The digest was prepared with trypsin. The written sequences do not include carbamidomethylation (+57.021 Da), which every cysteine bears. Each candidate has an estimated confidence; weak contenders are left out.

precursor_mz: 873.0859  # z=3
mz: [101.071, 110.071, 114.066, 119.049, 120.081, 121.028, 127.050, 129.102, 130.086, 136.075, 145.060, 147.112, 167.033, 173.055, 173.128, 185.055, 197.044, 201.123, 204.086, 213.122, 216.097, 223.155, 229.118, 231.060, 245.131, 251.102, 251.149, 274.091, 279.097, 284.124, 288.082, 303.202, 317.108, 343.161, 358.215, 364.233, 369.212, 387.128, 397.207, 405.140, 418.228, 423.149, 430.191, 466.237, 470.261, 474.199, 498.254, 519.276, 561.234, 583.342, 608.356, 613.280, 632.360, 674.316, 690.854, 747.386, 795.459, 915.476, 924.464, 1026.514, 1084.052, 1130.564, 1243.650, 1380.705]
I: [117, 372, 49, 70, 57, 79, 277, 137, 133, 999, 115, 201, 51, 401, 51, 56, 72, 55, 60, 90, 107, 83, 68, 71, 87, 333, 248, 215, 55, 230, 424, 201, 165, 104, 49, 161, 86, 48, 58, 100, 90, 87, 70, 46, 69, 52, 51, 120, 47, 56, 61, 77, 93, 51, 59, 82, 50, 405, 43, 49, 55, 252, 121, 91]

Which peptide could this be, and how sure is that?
{"GDDYSNDLMLLHLSQPADITDGVK": "almost certain, 99%"}

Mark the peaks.
101.071 (imm Q), 110.071 (imm H), 129.102 (y1-H2O), 130.086 (y1-NH3), 136.075 (imm Y), 145.060 (a2), 147.112 (y1), 173.055 (b2), 173.128 (internal-LS-CO), 201.123 (internal-LS), 216.097 (internal-SQ), 223.155 (internal-LH-CO), 229.118 (internal-DL), 231.060 (internal-DD), 245.131 (internal-LM), 251.102 (internal-YS), 251.149 (internal-LH), 279.097 (internal-DY), 284.124 (internal-PAD), 288.082 (b3), 303.202 (y3), 317.108 (internal-SND), 343.161 (internal-NDL), 358.215 (internal-LML), 364.233 (internal-LLH), 397.207 (internal-PADI), 418.228 (y4), 430.191 (internal-SNDL), 466.237 (internal-HLSQ), 474.199 (internal-NDLM), 498.254 (internal-PADIT), 519.276 (y5), 613.280 (internal-PADITD), 632.360 (y6), 690.854 (y13^2), 747.386 (y7), 915.476 (y9), 1026.514 (y10-NH3), 1084.052 (y20^2), 1130.564 (y11), 1243.650 (y12), 1380.705 (y13)

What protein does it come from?
Kallikrein-1 (Ngfg, P00758), residues 114 to 137; it is shared, with other genes numbering 1.